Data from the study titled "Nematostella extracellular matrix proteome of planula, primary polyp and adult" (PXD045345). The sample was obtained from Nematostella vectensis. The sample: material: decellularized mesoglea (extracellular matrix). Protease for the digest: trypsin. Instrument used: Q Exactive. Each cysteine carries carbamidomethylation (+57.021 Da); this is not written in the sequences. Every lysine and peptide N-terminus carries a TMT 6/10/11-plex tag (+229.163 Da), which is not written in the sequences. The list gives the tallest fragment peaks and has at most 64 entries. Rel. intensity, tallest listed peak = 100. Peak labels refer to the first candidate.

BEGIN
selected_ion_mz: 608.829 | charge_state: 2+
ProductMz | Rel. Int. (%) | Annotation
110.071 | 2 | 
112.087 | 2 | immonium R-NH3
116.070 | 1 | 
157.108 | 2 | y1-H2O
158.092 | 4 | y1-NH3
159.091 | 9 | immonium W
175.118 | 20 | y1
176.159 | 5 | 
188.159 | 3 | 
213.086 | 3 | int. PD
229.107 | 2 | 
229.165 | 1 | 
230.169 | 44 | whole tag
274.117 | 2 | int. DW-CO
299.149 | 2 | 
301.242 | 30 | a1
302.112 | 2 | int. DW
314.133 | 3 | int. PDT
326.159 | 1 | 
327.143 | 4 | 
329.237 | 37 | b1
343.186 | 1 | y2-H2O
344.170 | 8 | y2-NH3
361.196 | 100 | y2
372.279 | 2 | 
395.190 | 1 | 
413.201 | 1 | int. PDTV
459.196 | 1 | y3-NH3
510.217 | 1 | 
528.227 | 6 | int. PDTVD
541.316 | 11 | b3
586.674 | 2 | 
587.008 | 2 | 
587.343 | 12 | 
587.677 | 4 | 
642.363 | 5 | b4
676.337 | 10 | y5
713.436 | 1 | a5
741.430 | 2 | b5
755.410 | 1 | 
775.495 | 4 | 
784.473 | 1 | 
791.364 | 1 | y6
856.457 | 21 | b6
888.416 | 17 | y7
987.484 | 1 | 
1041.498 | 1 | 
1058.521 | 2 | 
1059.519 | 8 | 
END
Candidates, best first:
* VPDTVDWR - near certain, 99%
Mods: only the fixed ones; Theoretical neutral mass: 1215.6451 Da; Cleavages seen: 7 of 7; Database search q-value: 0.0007; Protein: Cathepsin L (NEMVEDRAFT_v1g190019, A7SHX1); Location: 114-121; Organism: Nematostella vectensis; Peptide ends: one end was not made by the enzyme; Residues the ladder does not order: none